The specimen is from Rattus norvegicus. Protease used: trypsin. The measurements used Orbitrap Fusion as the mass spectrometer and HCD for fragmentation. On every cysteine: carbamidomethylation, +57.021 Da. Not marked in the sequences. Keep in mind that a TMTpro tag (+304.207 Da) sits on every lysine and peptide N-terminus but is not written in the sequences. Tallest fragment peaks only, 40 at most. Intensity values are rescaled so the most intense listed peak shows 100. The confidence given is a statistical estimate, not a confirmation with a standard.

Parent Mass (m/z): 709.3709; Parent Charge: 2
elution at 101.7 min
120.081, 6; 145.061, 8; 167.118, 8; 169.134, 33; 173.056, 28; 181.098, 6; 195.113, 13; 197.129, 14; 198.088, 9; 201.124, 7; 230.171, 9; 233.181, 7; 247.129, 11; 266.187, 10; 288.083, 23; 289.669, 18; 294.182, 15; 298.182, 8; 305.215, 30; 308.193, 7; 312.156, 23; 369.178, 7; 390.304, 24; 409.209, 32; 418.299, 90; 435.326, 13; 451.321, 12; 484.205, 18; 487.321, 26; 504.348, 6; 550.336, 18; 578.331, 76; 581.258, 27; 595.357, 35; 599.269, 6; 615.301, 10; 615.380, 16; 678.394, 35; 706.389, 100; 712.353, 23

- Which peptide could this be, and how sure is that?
  LCQPPVDGDL [99%]

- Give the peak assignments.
  DG-CO internal	145.061
PP-CO internal	167.118
PV-CO internal	169.134
DG internal	173.056
PP internal	195.113
PV internal	197.129
y2	247.129
DGD internal	288.083
PPV internal	294.182
tag ion	305.215
PVD internal	312.156
PVDG internal	369.178
a1	390.304
PPVD internal	409.209
b1	418.299
PVDGD internal	484.205
a2	550.336
b2	578.331
PPVDGD internal	581.258
y6	615.301
a3	678.394
b3	706.389
y7	712.353

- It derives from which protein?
  Phosphatidylinositol 3,4,5-trisphosphate-dependent Rac exchanger 1 protein (Prex1, A0A8I6GLR6), residues 1637 to 1646 (other genes whose proteins hold it: 1).

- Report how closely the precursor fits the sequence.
  The mass error is +2.0 ppm, as the calculated m/z is 709.3695.

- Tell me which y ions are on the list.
  y2, y6 and y7.